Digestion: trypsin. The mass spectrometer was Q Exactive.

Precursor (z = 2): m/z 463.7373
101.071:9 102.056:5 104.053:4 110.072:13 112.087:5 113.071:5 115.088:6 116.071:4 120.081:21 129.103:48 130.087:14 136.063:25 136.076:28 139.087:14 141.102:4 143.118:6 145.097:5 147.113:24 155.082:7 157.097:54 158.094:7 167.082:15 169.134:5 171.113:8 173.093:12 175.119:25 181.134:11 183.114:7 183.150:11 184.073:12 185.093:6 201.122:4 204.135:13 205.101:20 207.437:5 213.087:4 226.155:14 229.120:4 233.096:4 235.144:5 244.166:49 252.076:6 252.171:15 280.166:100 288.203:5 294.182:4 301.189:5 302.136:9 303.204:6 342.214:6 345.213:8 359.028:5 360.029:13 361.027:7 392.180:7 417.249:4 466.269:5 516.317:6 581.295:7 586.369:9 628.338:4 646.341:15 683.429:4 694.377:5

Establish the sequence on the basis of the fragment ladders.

The neutral mass is 925.460 Da for the 2+ precursor at m/z 463.7373.

With water plus a proton (19.018) as the starting point, the y ladder from the C-terminus reads:
y1 147.113: +128.095 = K
y2 204.135: +57.022 = G
y3 303.204: +99.069 = V
y4 466.269: +163.065 = Y
y5 581.295: +115.026 = D
y6 694.377: +113.082 = L/I
The gap from the last y ion to the whole peptide (MH+) is 232.09, which corresponds to possibly M + T (order not shown)

The steps fix [232.09 Da]LDYVGK, where a mass stands for residues that they leave open. I and L are not distinguished.

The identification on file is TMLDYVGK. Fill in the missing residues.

232.09 Da is TM, whose residues add up to 232.088.
Whole peptide: calculated 925.458 Da, measured 925.460.

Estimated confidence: secure
Assignments: 104.05 -> imm M, 129.10 -> y1-H2O, 130.09 -> y1-NH3, 136.08 -> imm Y, 147.11 -> y1, 204.14 -> y2, 205.10 -> a2, 233.10 -> b2, 303.20 -> y3, 466.27 -> y4, 581.30 -> y5, 694.38 -> y6